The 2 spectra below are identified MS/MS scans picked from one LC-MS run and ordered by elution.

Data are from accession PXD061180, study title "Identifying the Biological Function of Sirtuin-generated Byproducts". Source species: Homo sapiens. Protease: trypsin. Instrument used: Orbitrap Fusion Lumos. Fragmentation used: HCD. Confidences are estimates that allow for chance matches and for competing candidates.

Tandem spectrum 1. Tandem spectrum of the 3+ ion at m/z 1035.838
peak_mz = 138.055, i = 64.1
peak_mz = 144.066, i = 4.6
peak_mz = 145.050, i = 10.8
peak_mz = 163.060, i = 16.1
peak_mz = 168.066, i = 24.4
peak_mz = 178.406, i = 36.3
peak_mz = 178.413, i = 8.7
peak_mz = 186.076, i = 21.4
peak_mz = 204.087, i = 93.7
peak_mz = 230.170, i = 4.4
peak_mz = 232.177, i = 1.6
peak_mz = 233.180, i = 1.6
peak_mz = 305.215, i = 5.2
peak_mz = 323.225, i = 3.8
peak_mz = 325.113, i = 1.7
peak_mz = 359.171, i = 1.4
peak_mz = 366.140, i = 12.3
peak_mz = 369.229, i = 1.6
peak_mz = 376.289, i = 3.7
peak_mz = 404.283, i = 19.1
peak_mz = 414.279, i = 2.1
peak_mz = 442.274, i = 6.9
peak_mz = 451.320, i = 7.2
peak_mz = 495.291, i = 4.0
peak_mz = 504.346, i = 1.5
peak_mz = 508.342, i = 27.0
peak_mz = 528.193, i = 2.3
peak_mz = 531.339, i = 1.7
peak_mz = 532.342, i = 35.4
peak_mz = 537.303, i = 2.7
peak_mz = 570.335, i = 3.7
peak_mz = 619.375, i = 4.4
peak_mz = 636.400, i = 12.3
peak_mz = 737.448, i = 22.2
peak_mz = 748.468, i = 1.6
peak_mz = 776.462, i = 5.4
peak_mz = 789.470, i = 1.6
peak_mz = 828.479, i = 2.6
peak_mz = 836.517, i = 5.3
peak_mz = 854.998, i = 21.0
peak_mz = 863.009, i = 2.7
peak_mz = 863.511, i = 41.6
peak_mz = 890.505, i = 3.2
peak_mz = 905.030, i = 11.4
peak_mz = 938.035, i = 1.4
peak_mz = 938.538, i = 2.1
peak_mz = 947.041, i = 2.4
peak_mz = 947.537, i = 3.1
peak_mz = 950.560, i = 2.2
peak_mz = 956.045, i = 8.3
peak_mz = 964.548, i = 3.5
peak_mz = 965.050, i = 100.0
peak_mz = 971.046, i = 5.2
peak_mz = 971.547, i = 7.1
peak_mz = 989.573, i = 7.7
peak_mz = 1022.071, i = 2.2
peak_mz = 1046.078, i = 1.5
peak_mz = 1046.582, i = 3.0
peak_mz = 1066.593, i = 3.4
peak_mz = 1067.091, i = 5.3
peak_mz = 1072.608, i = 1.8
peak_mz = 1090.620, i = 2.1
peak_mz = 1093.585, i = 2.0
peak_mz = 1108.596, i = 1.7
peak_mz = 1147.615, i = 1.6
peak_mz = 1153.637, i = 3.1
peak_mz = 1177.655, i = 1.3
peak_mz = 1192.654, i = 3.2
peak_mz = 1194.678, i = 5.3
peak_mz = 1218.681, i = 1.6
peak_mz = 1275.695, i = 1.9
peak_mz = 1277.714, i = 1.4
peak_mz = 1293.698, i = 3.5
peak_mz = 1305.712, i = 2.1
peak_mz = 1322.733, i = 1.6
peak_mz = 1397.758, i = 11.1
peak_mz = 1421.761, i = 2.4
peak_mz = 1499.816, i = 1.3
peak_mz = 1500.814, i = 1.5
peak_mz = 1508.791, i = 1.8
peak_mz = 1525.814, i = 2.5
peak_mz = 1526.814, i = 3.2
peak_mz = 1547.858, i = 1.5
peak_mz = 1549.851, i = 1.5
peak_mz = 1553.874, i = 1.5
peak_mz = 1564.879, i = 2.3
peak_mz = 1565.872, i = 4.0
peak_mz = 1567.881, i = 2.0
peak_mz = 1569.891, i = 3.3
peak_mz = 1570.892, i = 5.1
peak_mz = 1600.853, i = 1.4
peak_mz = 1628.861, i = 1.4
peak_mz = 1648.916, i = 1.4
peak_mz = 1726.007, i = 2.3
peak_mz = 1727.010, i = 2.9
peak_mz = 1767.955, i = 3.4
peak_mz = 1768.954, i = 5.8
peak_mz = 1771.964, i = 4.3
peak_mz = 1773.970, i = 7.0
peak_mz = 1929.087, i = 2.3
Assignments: 451.320 (y1), 508.342 (y2), 636.400 (y3), 737.448 (y4), 369.229 (y4²⁺), 836.517 (y5), 950.560 (y6), 1194.678 (y8), 1322.733 (y9), 404.283 (b1), 532.342 (b2), 776.462 (b4), 890.505 (b5), 989.573 (b6), 1090.620 (b7), 1218.681 (b8), 1275.695 (b9), 619.375 (y3-NH3), 1177.655 (y8-NH3), 1305.712 (y9-NH3), 1072.608 (b7-H2O), 376.289 (a1), 504.346 (a2), 748.468 (a4), 138.055 (oxonium HexNAc fragment), 144.066 (oxonium HexNAc fragment), 168.066 (oxonium HexNAc-2H2O), 186.076 (oxonium HexNAc-H2O), 204.087 (oxonium HexNAc), 366.140 (oxonium HexHexNAc), 528.193 (oxonium Hex2HexNAc), 863.511 (Y0²⁺), 965.050 (Y1²⁺), 1066.593 (Y2²⁺), 1147.615 (Y3²⁺), 1726.007 (Y0), 1929.087 (Y1), 359.171 (int PFN), 305.215 (tag ion), 1067.091 (Y2²⁺+i), 1727.010 (Y0+i)
Best hit: [TMTpro]-VQPFN[Glycan:HexNAc2Hex6]VTQGK[TMTpro] selected as M+1 (0.90)
Explained intensity: 68%
Protein: Lysosome-associated membrane glycoprotein 2 (LAMP2, P13473)
Order not shown by the fragments: P3-F4

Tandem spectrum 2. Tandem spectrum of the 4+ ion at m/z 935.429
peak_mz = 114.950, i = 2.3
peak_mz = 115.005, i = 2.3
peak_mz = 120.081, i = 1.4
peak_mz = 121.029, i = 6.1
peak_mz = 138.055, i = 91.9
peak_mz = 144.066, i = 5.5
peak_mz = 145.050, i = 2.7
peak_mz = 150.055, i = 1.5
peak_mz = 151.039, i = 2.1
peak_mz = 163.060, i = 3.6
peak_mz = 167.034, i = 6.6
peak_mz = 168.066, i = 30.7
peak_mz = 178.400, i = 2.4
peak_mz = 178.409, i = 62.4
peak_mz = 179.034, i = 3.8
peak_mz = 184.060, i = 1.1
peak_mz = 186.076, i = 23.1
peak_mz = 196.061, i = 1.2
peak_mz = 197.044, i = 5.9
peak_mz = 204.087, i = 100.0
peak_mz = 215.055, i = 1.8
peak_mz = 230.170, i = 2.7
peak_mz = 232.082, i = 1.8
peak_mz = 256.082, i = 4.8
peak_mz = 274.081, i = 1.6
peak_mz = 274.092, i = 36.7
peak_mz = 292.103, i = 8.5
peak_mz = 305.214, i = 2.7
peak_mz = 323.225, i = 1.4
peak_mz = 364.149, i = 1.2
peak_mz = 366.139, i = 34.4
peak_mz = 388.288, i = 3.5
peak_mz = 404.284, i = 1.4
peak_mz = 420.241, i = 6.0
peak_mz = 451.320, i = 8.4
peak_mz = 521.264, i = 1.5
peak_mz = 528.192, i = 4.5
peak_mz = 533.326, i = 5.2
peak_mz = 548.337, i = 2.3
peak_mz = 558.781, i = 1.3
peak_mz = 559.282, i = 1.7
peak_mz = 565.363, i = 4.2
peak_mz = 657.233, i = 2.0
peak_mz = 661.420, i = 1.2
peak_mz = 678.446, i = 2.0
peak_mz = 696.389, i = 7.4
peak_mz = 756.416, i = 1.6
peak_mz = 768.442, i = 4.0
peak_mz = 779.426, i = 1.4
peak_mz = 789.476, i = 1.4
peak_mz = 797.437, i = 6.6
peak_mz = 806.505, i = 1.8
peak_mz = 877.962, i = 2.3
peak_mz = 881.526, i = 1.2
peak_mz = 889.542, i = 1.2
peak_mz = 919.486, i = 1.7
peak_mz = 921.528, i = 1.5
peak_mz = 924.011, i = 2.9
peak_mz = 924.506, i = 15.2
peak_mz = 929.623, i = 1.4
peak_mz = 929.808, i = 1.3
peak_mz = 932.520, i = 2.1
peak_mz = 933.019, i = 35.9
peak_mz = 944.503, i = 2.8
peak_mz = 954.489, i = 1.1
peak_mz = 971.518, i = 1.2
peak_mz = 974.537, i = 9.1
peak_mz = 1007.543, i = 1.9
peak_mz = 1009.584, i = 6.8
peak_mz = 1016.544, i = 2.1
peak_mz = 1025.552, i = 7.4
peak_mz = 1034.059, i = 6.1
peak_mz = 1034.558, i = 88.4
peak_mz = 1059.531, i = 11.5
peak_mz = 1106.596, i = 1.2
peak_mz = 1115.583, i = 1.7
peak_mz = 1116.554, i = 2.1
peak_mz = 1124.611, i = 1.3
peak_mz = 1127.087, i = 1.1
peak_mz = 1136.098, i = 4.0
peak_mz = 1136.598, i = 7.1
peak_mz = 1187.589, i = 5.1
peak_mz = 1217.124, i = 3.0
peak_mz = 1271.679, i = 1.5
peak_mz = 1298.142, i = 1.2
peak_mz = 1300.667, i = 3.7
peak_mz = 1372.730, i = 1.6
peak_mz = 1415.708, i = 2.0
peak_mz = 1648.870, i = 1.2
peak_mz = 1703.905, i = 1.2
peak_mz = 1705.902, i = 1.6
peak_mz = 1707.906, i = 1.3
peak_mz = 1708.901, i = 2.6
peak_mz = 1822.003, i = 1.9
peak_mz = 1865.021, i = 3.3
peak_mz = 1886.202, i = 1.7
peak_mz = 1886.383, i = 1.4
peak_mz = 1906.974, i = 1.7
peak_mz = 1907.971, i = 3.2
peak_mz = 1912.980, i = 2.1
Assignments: 451.320 (y1), 565.363 (y2), 678.446 (y3), 806.505 (y5), 921.528 (y6), 420.241 (b1), 533.326 (b2), 696.389 (b3), 797.437 (b4), 944.503 (b5), 1059.531 (b6), 1116.554 (b7), 1187.589 (b8), 1300.667 (b9), 548.337 (y2-NH3), 661.420 (y3-NH3), 789.476 (y5-NH3), 779.426 (b4-H2O), 138.055 (oxonium HexNAc fragment), 144.066 (oxonium HexNAc fragment), 168.066 (oxonium HexNAc-2H2O), 186.076 (oxonium HexNAc-H2O), 204.087 (oxonium HexNAc), 274.092 (oxonium NeuAc-H2O), 292.103 (oxonium NeuAc), 366.139 (oxonium HexHexNAc), 528.192 (oxonium Hex2HexNAc), 657.233 (oxonium HexHexNAcNeuAc), 933.019 (Y0²⁺), 1034.558 (Y1²⁺), 1136.098 (Y2²⁺), 1217.124 (Y3²⁺), 1298.142 (Y4²⁺), 1865.021 (Y0), 364.149 (int TFD), 120.081 (imm F), 305.214 (tag ion), 1136.598 (Y2²⁺+i)
Best hit: [TMTpro]-DIYTFDGALN[Glycan:HexNAc3Hex6NeuAc1]K[TMTpro] selected as M+1 (0.90)
Explained intensity: 71%
Protein: Leukocyte surface antigen CD47 (CD47, Q08722)
Order not shown by the fragments: none